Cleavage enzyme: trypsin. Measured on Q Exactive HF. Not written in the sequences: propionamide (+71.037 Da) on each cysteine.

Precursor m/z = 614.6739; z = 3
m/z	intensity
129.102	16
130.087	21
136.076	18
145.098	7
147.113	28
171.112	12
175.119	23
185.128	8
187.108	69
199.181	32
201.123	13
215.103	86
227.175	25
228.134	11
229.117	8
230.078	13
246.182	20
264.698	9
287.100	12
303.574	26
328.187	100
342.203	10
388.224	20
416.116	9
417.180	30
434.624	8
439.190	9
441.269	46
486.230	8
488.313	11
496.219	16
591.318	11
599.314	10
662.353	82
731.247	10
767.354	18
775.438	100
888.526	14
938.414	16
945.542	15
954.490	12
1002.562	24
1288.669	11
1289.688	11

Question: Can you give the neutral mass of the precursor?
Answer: The calculation (m/z − 1.00728) × 3 returns 1841.000 Da.

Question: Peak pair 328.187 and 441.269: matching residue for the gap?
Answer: For a gap of 113.082, the match is leucine or isoleucine (L/I), with residue mass 113.084.

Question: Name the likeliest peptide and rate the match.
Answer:
* DVLILGGGDGGILCEIVK: 99%

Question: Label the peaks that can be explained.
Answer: 129.102 y1-H2O | 130.087 y1-NH3 | 147.113 y1 | 171.112 internal-LG | 187.108 a2 | 199.181 internal-LI-CO | 215.103 b2 | 227.175 internal-LI | 228.134 internal-LGG | 230.078 internal-GGD | 246.182 y2 | 287.100 internal-GGGD | 328.187 b3 | 342.203 internal-EIV | 388.224 y6++ | 417.180 internal-LCE | 441.269 b4 | 488.313 y4 | 662.353 y5 | 775.438 y6 | 888.526 y7 | 945.542 y8 | 954.490 b11 | 1002.562 y9 | 1288.669 y13

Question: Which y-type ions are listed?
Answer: y1, y2, y4, y5, y6, y7, y8, y9 and y13.

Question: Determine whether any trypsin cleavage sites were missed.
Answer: It has none.